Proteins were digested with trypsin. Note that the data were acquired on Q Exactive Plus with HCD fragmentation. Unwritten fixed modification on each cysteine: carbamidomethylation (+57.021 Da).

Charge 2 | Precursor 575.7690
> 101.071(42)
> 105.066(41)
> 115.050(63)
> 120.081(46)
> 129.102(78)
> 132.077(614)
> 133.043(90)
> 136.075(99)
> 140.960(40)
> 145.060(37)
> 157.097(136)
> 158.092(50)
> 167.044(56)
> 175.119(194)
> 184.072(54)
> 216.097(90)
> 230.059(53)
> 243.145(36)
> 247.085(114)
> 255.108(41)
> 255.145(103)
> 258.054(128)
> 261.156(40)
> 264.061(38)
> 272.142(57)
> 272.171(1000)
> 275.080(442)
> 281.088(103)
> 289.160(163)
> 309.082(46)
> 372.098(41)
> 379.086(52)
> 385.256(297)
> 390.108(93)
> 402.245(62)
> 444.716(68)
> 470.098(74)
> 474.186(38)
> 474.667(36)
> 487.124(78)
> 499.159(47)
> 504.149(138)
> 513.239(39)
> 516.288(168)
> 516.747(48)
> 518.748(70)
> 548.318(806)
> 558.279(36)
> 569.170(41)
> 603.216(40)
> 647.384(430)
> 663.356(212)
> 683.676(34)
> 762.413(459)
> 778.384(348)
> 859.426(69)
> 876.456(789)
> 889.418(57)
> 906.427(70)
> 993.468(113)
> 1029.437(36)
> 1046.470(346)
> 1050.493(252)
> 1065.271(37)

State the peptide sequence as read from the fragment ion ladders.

The precursor ion (m/z 575.7690, charge 2+) has a neutral mass of 1149.523 Da.

y series, C-terminal residue first, counted from water plus a proton (19.018):
y1 175.119: +156.101 = R
y2 272.171: +97.052 = P
y3 385.256: +113.085 = L/I
y4 548.318: +163.062 = Y
y5 647.384: +99.066 = V
y6 762.413: +115.029 = D
y7 876.456: +114.043 = N
Delta (MH+ - last y): 274.07 = a gap that could be C(+57.02) + N

b series read N-terminus first; origin at a proton (1.007):
b2 275.080: +274.073 = a gap that could be C(+57.02) + N
b4 504.149: +229.069 = a gap that could be D + N
b5 603.216: +99.067 = V

From these steps alone: {274.073}NDVYLPR. Read L as L or I.

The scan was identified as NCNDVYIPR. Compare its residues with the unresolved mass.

Gap 274.073 -> NC(+57.02) (274.074)
Total: 1149.524 Da calculated, 1149.523 Da from the precursor.

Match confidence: 99%
Assignments: 133.043 -> C(cam) immonium; 136.075 -> Y immonium; 158.092 -> y1-NH3; 175.119 -> y1; 247.085 -> a2; 255.145 -> y2-NH3; 258.054 -> b2-NH3; 272.171 -> y2; 275.080 -> b2; 372.098 -> b3-NH3; 385.256 -> y3; 390.108 -> internal CND; 487.124 -> b4-NH3; 504.149 -> b4; 518.748 -> y8²⁺; 548.318 -> y4; 603.216 -> b5; 647.384 -> y5; 762.413 -> y6; 859.426 -> y7-NH3; 876.456 -> y7
Likely co-fragmented peptide: VGSQDFNINR (2+), giving 157.097 -> b2; 289.160 -> y2; 402.245 -> y3; 516.288 -> y4; 663.356 -> y5; 778.384 -> y6; 993.468 -> y8; 1050.493 -> y9